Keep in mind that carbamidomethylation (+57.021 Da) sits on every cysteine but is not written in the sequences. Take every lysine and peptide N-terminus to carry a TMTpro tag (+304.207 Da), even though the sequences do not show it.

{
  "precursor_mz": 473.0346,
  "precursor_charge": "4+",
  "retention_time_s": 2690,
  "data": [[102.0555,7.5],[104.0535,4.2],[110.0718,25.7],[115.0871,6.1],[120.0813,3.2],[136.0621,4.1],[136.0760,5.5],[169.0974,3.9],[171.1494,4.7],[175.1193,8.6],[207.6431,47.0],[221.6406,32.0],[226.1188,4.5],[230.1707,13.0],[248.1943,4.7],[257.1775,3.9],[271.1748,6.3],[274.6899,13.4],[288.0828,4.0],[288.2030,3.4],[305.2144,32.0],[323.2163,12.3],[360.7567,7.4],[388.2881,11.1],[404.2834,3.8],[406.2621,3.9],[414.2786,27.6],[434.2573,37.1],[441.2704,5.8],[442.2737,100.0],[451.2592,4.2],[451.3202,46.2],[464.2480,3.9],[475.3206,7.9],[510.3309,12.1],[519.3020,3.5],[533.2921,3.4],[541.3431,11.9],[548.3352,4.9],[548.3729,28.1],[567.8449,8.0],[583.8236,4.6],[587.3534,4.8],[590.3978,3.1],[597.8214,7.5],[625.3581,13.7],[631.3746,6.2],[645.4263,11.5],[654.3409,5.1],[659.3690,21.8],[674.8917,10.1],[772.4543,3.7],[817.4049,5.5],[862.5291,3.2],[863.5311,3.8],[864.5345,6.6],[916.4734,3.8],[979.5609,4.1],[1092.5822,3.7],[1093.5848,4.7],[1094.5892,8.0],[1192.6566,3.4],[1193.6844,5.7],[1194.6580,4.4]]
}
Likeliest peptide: HVVDDGLELRK
Certainty: very strong, 99%
Mods: only the fixed ones; Chemical formula: C71[13C]14H143N19[15N]4O24; Monoisotopic mass: 1888.1027 Da; Precursor error: +3.5 ppm; Cleavages seen: 8 of 10; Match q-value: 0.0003
Peak assignments: y1 = 451.3202, y3²⁺ = 360.7567, y6²⁺ = 510.3309, y7²⁺ = 567.8449, y8²⁺ = 625.3581, y9²⁺ = 674.8917, b1 = 442.2737, b1²⁺ = 221.6406, b2 = 541.3431, b2²⁺ = 271.1748, b6²⁺ = 464.2480, y2-NH3 = 590.3978, a1 = 414.2786, internal DDG = 288.0828, E immonium = 102.0555, H immonium = 110.0718, intact tag = 305.2144

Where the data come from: The sample material stems from Arabidopsis thaliana. Conditions of this sample: material: seedlings; medium: MS solid medium. Protein digestion was performed with trypsin. MS2 spectra: HCD, acquired on Q Exactive HF.